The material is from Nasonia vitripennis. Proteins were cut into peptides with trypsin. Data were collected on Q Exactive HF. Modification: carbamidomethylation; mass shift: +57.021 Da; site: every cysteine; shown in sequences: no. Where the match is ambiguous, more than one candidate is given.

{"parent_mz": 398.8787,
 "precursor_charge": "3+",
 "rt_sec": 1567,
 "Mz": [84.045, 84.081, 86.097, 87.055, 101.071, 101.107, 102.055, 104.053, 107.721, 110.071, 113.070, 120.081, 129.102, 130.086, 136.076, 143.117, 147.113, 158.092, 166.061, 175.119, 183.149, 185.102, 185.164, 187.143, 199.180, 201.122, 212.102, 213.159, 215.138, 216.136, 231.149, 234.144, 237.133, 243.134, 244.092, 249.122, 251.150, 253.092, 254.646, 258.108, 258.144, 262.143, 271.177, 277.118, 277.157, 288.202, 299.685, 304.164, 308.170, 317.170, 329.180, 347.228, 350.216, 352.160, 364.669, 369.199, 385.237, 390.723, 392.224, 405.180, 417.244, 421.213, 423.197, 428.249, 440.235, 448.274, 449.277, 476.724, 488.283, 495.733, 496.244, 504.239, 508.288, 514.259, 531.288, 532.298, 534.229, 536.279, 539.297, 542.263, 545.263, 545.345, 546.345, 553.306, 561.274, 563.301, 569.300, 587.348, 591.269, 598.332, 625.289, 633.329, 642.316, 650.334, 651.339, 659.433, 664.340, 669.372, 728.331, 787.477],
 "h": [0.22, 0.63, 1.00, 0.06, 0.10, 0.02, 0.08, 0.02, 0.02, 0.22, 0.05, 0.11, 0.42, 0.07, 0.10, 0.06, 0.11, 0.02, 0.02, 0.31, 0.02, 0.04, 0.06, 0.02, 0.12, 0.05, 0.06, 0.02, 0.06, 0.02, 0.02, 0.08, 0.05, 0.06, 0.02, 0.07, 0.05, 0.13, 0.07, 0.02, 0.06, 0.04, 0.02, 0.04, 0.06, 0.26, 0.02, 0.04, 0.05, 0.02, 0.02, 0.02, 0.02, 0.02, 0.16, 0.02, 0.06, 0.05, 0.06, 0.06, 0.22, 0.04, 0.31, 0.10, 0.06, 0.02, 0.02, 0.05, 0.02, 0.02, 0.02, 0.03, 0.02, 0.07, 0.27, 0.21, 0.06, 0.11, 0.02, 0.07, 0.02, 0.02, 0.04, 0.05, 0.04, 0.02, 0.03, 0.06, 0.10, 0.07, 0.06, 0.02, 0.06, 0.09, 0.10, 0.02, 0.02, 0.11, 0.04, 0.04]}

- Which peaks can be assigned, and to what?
  84.045 [imm. E-H2O], 86.097 [imm. L/I], 87.055 [imm. N], 101.071 [imm. Q], 102.055 [imm. E], 110.071 [imm. H], 143.117 [a2], 158.092 [y1-NH3], 175.119 [y1], 212.102 [b4^2+], 271.177 [y2-NH3], 288.202 [y2], 308.170 [b3], 352.160 [int(VHD)], 417.244 [y3], 423.197 [b4], 508.288 [a5], 514.259 [y4-NH3], 531.288 [y4], 536.279 [b5], 642.316 [y5-NH3], 664.340 [b6]

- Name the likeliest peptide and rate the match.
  {"AVHDLQNEIR": 0.99}
Further peaks fit a co-eluting peptide: KEAVISDTLSK/3 at m/z 397.56, with 147.113 [y1], 234.144 [y2], 258.144 [b2], 329.180 [b3], 347.228 [y3], 428.249 [b4], 448.274 [y4], 563.301 [y5], 650.334 [y6]